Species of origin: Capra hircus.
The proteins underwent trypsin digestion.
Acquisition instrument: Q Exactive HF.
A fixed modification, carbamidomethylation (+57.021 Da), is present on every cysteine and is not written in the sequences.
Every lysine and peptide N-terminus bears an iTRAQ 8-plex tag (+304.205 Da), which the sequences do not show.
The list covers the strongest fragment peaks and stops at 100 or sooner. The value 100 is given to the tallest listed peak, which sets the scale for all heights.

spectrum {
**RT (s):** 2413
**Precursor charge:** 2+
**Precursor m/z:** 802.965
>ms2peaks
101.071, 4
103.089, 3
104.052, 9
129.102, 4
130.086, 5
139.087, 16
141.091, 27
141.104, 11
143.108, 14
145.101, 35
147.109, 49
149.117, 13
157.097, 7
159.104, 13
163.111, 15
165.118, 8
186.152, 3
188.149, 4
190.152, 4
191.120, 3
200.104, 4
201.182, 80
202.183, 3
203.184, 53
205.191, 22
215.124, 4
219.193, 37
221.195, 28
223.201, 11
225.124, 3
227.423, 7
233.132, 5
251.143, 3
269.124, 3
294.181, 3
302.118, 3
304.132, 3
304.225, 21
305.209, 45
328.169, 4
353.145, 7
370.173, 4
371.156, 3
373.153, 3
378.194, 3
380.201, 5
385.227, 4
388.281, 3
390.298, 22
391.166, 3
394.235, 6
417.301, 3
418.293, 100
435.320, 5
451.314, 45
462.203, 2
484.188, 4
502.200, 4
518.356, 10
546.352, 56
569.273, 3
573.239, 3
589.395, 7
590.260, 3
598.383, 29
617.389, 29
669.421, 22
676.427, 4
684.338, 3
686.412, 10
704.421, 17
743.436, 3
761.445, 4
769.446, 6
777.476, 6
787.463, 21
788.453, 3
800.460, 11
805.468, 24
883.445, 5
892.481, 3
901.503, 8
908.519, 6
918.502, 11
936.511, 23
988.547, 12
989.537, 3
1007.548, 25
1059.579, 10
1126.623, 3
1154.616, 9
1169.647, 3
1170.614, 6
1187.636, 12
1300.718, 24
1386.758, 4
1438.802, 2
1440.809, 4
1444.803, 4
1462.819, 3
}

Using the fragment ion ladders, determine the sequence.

The precursor sits at m/z 802.965 with charge 2+, so the neutral mass is 1603.915 Da.

For the y series, read from the C-terminus and start from water plus a proton (19.018):
y1 451.314: +432.296 = K(+304.21)
y2 598.383: +147.069 = F
y3 669.421: +71.038 = A
y4 800.460: +131.039 = M
y5 901.503: +101.043 = T
y6 988.547: +87.044 = S
y7 1059.579: +71.032 = A
y8 1187.636: +128.057 = Q
Subtract the last y ion from the whole peptide (MH+): 417.29 = L/I with the terminal +304.21

b series (read from the N-terminus; start 1.007, a proton):
b1 418.293: +417.286 = L/I with the terminal +304.21
b2 546.352: +128.059 = Q
b3 617.389: +71.037 = A
b4 704.421: +87.032 = S
b5 805.468: +101.047 = T
b6 936.511: +131.043 = M
b7 1007.548: +71.037 = A
b8 1154.616: +147.068 = F
MH+ less water exceeds the last b ion by 432.30, corresponding to K(+304.21)

IQASTMAFK, calculated mass 1603.922 Da, is the peptide that was matched. Note that the steps do not separate L from I.

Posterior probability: 0.99
What each peak is: y1 at 451.314, y2 at 598.383, y3 at 669.421, y4 at 800.460, y5 at 901.503, y6 at 988.547, y7 at 1059.579, y8 at 1187.636, b1 at 418.293, b2 at 546.352, b3 at 617.389, b4 at 704.421, b5 at 805.468, b6 at 936.511, b7 at 1007.548, b8 at 1154.616, y8-NH3 at 1170.614, b4-H2O at 686.412, b5-H2O at 787.463, b5-NH3 at 788.453, b6-H2O at 918.502, b7-H2O at 989.537, a1 at 390.298, a2 at 518.356, a3 at 589.395, a4 at 676.427, a5 at 777.476, a6 at 908.519, a8 at 1126.623, internal QA at 200.104, internal TMA at 304.132, internal ASTM at 391.166, immonium Q at 101.071, immonium M at 104.052, intact tag at 305.209